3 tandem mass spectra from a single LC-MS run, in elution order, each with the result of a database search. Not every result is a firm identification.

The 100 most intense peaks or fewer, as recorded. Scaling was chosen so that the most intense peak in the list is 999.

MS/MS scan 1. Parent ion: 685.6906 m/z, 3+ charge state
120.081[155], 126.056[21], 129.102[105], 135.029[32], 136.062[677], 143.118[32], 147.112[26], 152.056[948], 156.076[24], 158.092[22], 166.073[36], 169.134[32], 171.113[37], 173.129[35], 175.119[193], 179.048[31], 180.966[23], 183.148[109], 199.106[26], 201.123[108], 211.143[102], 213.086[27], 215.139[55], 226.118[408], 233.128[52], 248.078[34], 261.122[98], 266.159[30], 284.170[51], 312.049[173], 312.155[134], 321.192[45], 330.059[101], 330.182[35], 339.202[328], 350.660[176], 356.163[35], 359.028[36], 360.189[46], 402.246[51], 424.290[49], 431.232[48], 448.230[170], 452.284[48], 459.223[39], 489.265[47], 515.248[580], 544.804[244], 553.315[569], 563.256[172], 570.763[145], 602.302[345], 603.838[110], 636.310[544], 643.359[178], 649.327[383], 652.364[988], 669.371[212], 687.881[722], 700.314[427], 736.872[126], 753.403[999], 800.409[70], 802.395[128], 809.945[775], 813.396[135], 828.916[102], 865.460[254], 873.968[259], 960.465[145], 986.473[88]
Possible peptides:
  LPQLMAPTPPGLRNS[Phospho]LNR (very strong)
PTMs: phosphorylation on S15
Elemental formula: C86H148N27O27PS
Intensity explained: 47%
Bond coverage: 7 of 17
Ion assignments: 143.118: int(GL-CO), 158.092: y1-NH3, 171.113: int(GL), 175.119: y1, 183.148: a2, 199.106: int(PT), 211.143: b2, 226.118: int(PQ), 321.192: b3-H2O, 339.202: b3, 402.246: y3, 424.290: a4, 452.284: b4, 553.315: y10-H3PO4 2+, 602.302: y10 2+, 603.838: y11-H3PO4 2+, 652.364: y12-H3PO4 2+, 687.881: y13-H3PO4 2+, 736.872: y13 2+, 753.403: y14-H3PO4 2+, 802.395: y14 2+, 809.945: y15-H3PO4 2+, 873.968: y16-H3PO4 2+

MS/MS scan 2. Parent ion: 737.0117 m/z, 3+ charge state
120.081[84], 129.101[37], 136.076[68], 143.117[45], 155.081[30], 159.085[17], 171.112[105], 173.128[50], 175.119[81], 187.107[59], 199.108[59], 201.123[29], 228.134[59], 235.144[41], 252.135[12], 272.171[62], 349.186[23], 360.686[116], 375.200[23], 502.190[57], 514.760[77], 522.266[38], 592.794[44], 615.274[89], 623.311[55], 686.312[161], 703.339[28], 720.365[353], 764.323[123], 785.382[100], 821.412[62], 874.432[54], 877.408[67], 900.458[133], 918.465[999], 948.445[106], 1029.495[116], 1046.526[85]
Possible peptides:
  VY[Phospho]SSSEFLAVQPTPTFAER (very weak)
  VYSSS[Phospho]EFLAVQPTPTFAER (very weak)
  VYS[Phospho]SSEFLAVQPTPTFAER (very weak)
  VYSS[Phospho]SEFLAVQPTPTFAER (very weak)
Too few site-determining ions to place the modification firmly.
Ion assignments (top candidate): 120.081: imm(F), 136.076: imm(Y), 143.117: int(AV-CO), 171.112: int(AV), 175.119: y1, 199.108: int(PT), 228.134: int(VQ), 360.686: y6 2+, 375.200: y3, 514.760: y9-H2O 2+, 522.266: y4, 623.311: y5, 703.339: y6-NH3, 720.365: y6, 821.412: y7, 900.458: y8-H2O, 918.465: y8, 1029.495: y9-NH3, 1046.526: y9

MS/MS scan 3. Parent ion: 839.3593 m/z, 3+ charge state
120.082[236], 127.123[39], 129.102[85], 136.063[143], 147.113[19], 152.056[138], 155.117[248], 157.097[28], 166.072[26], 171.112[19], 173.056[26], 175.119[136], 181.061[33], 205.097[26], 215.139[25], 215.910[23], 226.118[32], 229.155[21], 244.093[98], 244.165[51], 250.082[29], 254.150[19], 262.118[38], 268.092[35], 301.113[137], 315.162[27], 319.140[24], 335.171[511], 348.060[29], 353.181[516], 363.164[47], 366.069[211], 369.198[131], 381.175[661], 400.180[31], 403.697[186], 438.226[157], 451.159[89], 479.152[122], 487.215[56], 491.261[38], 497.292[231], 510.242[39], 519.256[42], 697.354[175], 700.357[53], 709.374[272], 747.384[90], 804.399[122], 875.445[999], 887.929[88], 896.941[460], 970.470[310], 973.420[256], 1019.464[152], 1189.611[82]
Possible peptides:
  [Gln->pyro-Glu]-QS[Phospho]SIFGGADVGFSGGIPS[Phospho]PDKGHR (moderate)
  [Gln->pyro-Glu]-QSS[Phospho]IFGGADVGFSGGIPS[Phospho]PDKGHR (very weak)
Too few site-determining ions to place the modification firmly.
Ion assignments (top candidate): 120.082: imm(F), 129.102: int(VG-CO), 157.097: int(VG), 171.112: int(GI), 175.119: y1, 181.061: b2-H3PO4, 205.097: int(FG), 244.093: int(GAD), 262.118: int(FGG), 268.092: b3-H3PO4, 301.113: int(GGAD), 348.060: b3-H2O, 366.069: b3, 369.198: y3, 381.175: b4-H3PO4, 438.226: y8-H3PO4 2+, 451.159: a4, 479.152: b4, 487.215: y8 2+, 497.292: y4, 697.354: y14-H3PO4 2+, 709.374: y6, 804.399: y16-H3PO4 2+, 875.445: y8-H3PO4, 896.941: y19-H3PO4 2+, 970.470: y20-H3PO4 2+, 973.420: y8, 1019.464: y20 2+, 1189.611: y12-H3PO4

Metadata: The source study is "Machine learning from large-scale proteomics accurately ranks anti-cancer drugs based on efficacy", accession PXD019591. The sample under study is from Homo sapiens. Sample details: material: cancer cell line. The peptides come from proteins digested with trypsin. Analysis was carried out on Q Exactive Plus.